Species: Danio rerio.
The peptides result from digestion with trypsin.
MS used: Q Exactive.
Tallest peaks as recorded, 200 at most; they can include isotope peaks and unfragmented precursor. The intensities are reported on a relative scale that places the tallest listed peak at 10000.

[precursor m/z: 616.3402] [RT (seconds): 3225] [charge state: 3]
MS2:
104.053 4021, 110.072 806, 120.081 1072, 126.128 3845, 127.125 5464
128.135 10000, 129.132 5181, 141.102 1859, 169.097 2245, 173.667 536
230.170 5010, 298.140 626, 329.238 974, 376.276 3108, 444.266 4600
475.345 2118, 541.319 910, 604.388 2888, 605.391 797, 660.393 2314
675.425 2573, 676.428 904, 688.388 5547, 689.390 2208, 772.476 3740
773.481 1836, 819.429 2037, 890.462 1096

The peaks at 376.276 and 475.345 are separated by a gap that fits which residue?
Difference 99.069, in line with valine (V) (residue mass 99.068).

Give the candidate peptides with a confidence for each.
(+229.16)-VDPFMANAPAEVK(+229.16) (99%)

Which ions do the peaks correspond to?
128.135 is reporter; 688.388 is b4; 127.125 is reporter; 129.132 is reporter; 230.170 is cleaved tag; 444.266 is b2; 104.053 is imm M; 126.128 is reporter; 772.476 is y5; 376.276 is y1; 604.388 is y3; 675.425 is y4; 660.393 is a4; 169.097 is internal-AP; 689.390 is b4 isotope; 475.345 is y2; 819.429 is b5; 141.102 is internal-AP-CO; 773.481 is y5 isotope; 890.462 is b6; 120.081 is imm F; 329.238 is b1; 541.319 is b3; 676.428 is y4 isotope; 605.391 is y3 isotope; 298.140 is internal-PAE

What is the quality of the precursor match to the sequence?
The calculated m/z comes out at 616.3428, for an error of -4.2 ppm.